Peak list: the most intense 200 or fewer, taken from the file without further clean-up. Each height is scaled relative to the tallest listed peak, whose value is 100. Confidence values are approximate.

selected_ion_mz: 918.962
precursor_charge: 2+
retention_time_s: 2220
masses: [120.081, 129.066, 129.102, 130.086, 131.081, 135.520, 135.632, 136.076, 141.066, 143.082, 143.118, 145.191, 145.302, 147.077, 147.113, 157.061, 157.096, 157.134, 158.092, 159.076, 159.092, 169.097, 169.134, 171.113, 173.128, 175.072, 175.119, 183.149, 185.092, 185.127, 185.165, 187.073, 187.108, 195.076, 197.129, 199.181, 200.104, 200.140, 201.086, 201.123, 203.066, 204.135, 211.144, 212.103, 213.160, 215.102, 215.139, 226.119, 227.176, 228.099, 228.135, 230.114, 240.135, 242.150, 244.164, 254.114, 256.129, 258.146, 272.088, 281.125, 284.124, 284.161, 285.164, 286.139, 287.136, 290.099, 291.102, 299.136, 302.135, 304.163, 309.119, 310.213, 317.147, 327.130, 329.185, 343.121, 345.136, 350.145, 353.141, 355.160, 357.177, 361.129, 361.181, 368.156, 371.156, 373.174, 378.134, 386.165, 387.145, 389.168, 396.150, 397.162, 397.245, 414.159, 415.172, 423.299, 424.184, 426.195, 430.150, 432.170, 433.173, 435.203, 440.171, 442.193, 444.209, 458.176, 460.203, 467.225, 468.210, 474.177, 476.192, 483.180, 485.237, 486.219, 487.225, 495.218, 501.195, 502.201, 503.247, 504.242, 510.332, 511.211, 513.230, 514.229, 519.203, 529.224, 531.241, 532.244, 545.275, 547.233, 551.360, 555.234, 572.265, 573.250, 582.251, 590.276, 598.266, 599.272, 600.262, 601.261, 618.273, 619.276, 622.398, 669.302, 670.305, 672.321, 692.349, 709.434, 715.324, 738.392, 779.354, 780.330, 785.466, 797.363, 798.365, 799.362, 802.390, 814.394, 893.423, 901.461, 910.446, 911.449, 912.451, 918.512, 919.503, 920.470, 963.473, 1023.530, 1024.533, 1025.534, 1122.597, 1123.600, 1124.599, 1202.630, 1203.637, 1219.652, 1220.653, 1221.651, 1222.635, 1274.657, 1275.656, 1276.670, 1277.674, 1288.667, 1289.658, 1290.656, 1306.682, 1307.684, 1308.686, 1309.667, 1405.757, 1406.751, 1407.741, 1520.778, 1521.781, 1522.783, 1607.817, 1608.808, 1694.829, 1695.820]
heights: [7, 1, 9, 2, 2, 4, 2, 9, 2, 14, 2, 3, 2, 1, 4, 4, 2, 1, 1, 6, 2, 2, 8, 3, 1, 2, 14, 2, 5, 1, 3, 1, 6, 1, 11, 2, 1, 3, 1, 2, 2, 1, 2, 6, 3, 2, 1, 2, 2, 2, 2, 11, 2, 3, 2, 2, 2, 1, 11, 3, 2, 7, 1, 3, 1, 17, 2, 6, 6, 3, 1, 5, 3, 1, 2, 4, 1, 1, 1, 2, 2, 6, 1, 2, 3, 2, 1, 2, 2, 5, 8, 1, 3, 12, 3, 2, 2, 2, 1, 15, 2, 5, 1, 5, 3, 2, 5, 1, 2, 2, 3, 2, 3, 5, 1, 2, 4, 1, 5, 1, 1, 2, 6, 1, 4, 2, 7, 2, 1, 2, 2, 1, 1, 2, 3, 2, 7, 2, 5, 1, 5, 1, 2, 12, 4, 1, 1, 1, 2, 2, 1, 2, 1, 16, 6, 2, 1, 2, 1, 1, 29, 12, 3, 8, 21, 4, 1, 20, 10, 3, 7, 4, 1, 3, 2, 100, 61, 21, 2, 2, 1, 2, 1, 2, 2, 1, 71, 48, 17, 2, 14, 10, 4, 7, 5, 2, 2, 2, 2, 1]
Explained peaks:
| m/z | ion |
|---|---|
| 131.081 | int. AS-CO |
| 136.076 | imm(Y) |
| 141.066 | int. AS-H2O |
| 143.082 | b2 |
| 147.077 | int. SS-CO |
| 157.061 | int. SS-H2O |
| 157.096 | int. SP-CO |
| 158.092 | y1-NH3 |
| 159.076 | int. AS |
| 169.097 | int. VS-H2O |
| 169.134 | int. PV-CO |
| 175.072 | int. SS |
| 175.119 | y1 |
| 185.092 | int. SP |
| 185.165 | int. VI-CO |
| 187.108 | int. VS |
| 197.129 | int. PV |
| 199.181 | int. IL-CO |
| 200.104 | int. QA |
| 203.066 | int. SD |
| 212.103 | b3-H2O |
| 213.160 | int. VI |
| 215.102 | int. DV |
| 227.176 | int. IL |
| 230.114 | b3 |
| 242.150 | int. LQ |
| 272.088 | int. SSD-H2O |
| 284.124 | int. SDV-H2O |
| 284.161 | int. VSP |
| 285.164 | int. VSP isotope |
| 287.136 | y2-NH3 |
| 290.099 | int. SSD |
| 291.102 | int. SSD isotope |
| 299.136 | b4-H2O |
| 302.135 | int. SDV |
| 304.163 | y2 |
| 310.213 | int. PVI |
| 317.147 | b4 |
| 389.168 | int. SSDV |
| 397.245 | int. SPVI |
| 414.159 | b5-H2O |
| 423.299 | int. PVIL |
| 432.170 | b5 |
| 433.173 | b5 isotope |
| 435.203 | y3 |
| 503.247 | a6 |
| 513.230 | b6-H2O |
| 514.229 | b6-H2O isotope |
| 531.241 | b6 |
| 532.244 | b6 isotope |
| 590.276 | a7 |
| 598.266 | y4 |
| 599.272 | y4 isotope |
| 600.262 | b7-H2O |
| 601.261 | b7-H2O isotope |
| 618.273 | b7 |
| 619.276 | b7 isotope |
| 669.302 | y5 |
| 670.305 | y5 isotope |
| 715.324 | b8 |
| 779.354 | y6-H2O |
| 780.330 | y6-NH3 |
| 797.363 | y6 |
| 798.365 | y6 isotope |
| 799.362 | y6 2nd isotope |
| 814.394 | b9 |
| 893.423 | y7-NH3 |
| 910.446 | y7 |
| 911.449 | y7 isotope |
| 912.451 | y7 2nd isotope |
| 1023.530 | y8 |
| 1024.533 | y8 isotope |
| 1025.534 | y8 2nd isotope |
| 1122.597 | y9 |
| 1123.600 | y9 isotope |
| 1124.599 | y9 2nd isotope |
| 1202.630 | y10-NH3 |
| 1203.637 | y10-NH3 isotope |
| 1219.652 | y10 |
| 1220.653 | y10 isotope |
| 1221.651 | y10 2nd isotope |
| 1222.635 | b13-NH3 |
| 1288.667 | y11-H2O |
| 1289.658 | y11-NH3 |
| 1290.656 | y11-NH3 isotope |
| 1306.682 | y11 |
| 1307.684 | y11 isotope |
| 1308.686 | y11 2nd isotope |
| 1405.757 | y12 |
| 1406.751 | y12 isotope |
| 1520.778 | y13 |
| 1521.781 | y13 isotope |
| 1522.783 | y13 2nd isotope |
| 1607.817 | y14 |
| 1608.808 | y14 isotope |
| 1694.829 | y15 |
| 1695.820 | y15 isotope |
Best hit: AASSDVSPVILQAYMER
Confidence: 99%
Formula: C79H129N21O27S | Monoisotopic mass: 1835.9087 Da | Explained intensity: 75% | Bond coverage: 15 of 16 | Protein match: Chloride channel accessory 2 (CLCA2, A0A8V0ZUE2) | Organism: Gallus gallus | Order not fixed by the main ion series: none

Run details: Sample species: Gallus gallus. Conditions of this sample: material: enrichment culture cell pellet from caecal digesta; treatment: 13C-labelled myo-inositol, 1 mM; dose: 1 mM; time: 8 hour incubation; medium: anaerobic minimal medium, 39 °C. Digestion of the proteins employed trypsin. MS instrument: Q Exactive HF | fragmentation: HCD.